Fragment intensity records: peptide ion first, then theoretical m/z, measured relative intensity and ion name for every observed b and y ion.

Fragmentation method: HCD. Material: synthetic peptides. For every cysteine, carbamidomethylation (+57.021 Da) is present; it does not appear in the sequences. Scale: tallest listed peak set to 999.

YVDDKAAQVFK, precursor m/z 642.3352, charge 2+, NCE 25
147.113	220	y1
263.139	470	b2
294.181	410	y2
378.166	180	b3
393.250	110	y3
396.242	50	y7^2
446.214	80	b8^2
453.756	160	y8^2
493.193	220	b4
495.748	60	b9^2
511.269	979	y9^2
521.308	80	y4
560.803	420	y10^2
569.282	20	b10^2
592.345	180	y5
621.288	110	b5
663.382	450	y6
692.325	120	b6
763.362	50	b7
791.477	310	y7
891.421	130	b8
906.504	290	y8
990.489	340	b9
1021.531	999	y9
1120.600	30	y10
1137.557	210	b10

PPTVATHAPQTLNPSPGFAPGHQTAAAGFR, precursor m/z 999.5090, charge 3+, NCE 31
175.119	30	y1
195.113	20	b2
296.160	40	b3
388.208	40	b8^2
395.229	80	b4
436.735	20	b9^2
450.246	60	y4
466.266	100	b5
479.746	90	y9^2
500.764	110	b10^2
521.283	40	y5
551.288	170	b11^2
556.783	390	y11^2
567.314	40	b6
592.302	250	y12^2
607.830	80	b12^2
664.852	460	b13^2
665.836	130	y13^2
693.368	170	y7
704.373	220	b7
713.378	30	b14^2
742.873	490	y15^2
756.894	60	b15^2
775.410	609	b8
821.426	170	y8
834.916	190	y17^2
958.485	70	y9
1000.521	300	b10
1015.507	70	y10
1111.559	60	y22^2
1112.560	999	y11
1183.597	210	y12
1214.653	160	b12
1328.696	280	b13
1387.687	110	y14
1484.739	579	y15
1512.781	90	b15
1571.771	80	y16
1668.824	210	y17
1782.867	40	y18

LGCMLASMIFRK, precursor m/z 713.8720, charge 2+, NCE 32
147.113	70	y1
171.113	50	b2
303.214	50	y2
331.143	549	b3
450.282	100	y3
462.184	180	b4
548.804	50	y9^2
563.366	110	y4
575.268	60	b5
628.819	140	y10^2
657.330	180	y11^2
694.407	130	y5
781.439	599	y6
852.476	999	y7
965.560	729	y8
1096.601	360	y9
1256.631	70	y10
1313.653	140	y11

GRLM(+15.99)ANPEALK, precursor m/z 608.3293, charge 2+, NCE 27
147.113	500	y1
260.197	250	y2
331.234	250	y3
443.216	250	b8^2
478.735	500	b9^2
659.329	500	b6
885.425	500	b8
956.462	999	b9
1069.546	749	b10